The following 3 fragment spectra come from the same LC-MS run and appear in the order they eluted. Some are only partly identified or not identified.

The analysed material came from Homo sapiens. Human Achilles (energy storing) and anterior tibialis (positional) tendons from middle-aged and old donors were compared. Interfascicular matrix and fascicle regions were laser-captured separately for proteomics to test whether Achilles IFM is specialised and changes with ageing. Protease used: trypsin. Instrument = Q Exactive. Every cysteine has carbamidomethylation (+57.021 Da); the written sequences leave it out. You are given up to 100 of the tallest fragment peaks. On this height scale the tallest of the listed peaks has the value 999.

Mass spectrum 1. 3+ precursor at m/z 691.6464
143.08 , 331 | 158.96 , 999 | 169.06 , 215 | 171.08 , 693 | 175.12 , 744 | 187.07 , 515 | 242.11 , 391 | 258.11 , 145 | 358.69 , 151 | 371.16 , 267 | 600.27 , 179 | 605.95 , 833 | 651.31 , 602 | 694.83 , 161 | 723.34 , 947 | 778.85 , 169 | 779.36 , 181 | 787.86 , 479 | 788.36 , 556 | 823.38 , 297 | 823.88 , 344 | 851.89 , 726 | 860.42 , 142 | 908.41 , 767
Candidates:
#1 EGAP[+15.9949]GAEGSP[+15.9949]GRDGSP[+15.9949]GAKGDR, 75%
Observed mass: 2071.917 Da
Labelled peaks:
  723.34 y15++
  605.95 y19+++
  908.41 y19++
  175.12 y1
  851.89 y18++
  171.08 P[+15.9949]G internal
  651.31 y13++
  788.36 y16++ isotope
  187.07 b2
  787.86 y16++
  242.11 GAP[+15.9949] internal
  823.88 y17++ isotope
  143.08 P[+15.9949]G-CO internal
  823.38 y17++
  371.16 b4
  169.06 b2-H2O
  779.36 y16-NH3++
  778.85 y16-H2O++
  694.83 y14++
  358.69 y7++
  258.11 b3
  860.42 y9

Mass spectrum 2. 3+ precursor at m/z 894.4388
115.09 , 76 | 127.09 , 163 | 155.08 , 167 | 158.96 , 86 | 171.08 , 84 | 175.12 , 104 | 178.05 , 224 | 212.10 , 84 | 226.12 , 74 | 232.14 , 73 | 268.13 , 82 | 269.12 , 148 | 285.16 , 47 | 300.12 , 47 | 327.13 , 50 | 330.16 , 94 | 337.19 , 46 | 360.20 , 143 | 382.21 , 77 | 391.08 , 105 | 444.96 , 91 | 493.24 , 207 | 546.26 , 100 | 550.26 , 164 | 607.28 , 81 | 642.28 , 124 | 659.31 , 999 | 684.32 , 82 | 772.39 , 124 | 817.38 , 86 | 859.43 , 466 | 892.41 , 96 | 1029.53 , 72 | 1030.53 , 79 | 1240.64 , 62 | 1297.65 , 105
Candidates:
#1 GDIGPP[+15.9949]GPQGPP[+15.9949]GPQGPNGLSIP[+15.9949]GEQGR, 30%
Observed mass: 2680.295 Da
Labelled peaks:
  659.31 y6
  859.43 y8
  493.24 PP[+15.9949]GPQ internal
  155.08 GP internal
  550.26 PP[+15.9949]GPQG internal
  127.09 GP-CO internal
  269.12 GPN internal
  360.20 y3
  772.39 y7
  642.28 y6-NH3
  1297.65 y13
  175.12 y1
  546.26 y5
  892.41 b10
  330.16 y6++
  817.38 b9-H2O
  212.10 PN internal
  171.08 P[+15.9949]G internal
  268.13 b3-H2O
  1030.53 y10 isotope
  382.21 PNGL internal
  226.12 PQ internal
  232.14 y2
  1029.53 y10
  1240.64 y12
  285.16 NGL internal
  300.12 P[+15.9949]GE internal

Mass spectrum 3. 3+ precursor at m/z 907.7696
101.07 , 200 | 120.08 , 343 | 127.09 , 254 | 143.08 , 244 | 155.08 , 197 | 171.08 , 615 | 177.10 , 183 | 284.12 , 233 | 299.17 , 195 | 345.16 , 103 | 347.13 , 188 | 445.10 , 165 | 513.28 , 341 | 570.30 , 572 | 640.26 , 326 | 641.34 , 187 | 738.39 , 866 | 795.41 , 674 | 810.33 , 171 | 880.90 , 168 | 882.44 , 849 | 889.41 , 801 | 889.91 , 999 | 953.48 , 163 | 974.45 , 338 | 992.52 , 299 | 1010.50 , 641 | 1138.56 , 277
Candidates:
#1 GFTGLQGLP[+15.9949]GP[+15.9949]P[+15.9949]GPSGDQGASGPAGPSGPR, 20%
#2 GFTGLQGLP[+15.9949]GPP[+15.9949]GP[+15.9949]SGDQGASGPAGPSGPR, 20%
The peaks do not settle the modification site.
Observed mass: 2720.287 Da
Labelled peaks for the first candidate:
  889.91 y20++ isotope
  738.39 y8
  882.44 y10
  889.41 y20++
  795.41 y9
  1010.50 y12
  171.08 P[+15.9949]G internal
  570.30 y6
  120.08 Imm-F
  513.28 y5
  974.45 y22++
  1138.56 y13
  127.09 GP-CO internal
  143.08 P[+15.9949]G-CO internal
  284.12 P[+15.9949]GP[+15.9949] internal
  101.07 Imm-Q
  155.08 GP internal
  299.17 GLQ internal
  641.34 y7
  177.10 a2
  880.90 y20-NH3++
  953.48 y11
  345.16 b4-H2O